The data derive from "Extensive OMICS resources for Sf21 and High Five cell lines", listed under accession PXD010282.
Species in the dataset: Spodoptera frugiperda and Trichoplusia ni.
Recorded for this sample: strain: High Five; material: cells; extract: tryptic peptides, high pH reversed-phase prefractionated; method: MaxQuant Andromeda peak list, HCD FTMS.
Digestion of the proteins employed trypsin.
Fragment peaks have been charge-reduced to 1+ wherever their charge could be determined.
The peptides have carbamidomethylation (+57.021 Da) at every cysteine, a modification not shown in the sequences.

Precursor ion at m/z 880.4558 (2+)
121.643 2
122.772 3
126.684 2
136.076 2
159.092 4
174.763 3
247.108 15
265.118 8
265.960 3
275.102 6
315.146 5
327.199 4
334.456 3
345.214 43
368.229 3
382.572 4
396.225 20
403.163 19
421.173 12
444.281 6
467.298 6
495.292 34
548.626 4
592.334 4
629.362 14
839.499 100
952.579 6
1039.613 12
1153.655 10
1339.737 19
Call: EYQWNSIPIGQVPTK, probability 99%
Formula: C81H122N20O24
Mass error: +1.7 ppm
Explained intensity: 86%
Bond coverage: 8 of 14
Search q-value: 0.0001
Protein match: Uncharacterized protein LOC113503378 (LOC113503378, A0A7E5WK63)
Location: 507-521
Precursor neutral mass: 1758.897 Da
Residues the ladder does not order: E1-Q3, P8-I9, G10-Q11, P13-K15
Explained peaks: imm. Y at 136.076, imm. W at 159.092, a2 at 265.118, b2-H2O at 275.102, internal-QW at 315.146, y3-H2O at 327.199, y3 at 345.214, internal-PIGQ at 396.225, b3-H2O at 403.163, b3 at 421.173, y4 at 444.281, internal-PIGQV at 495.292, y6 at 629.362, y8 at 839.499, y9 at 952.579, y10 at 1039.613, y11 at 1153.655, y12 at 1339.737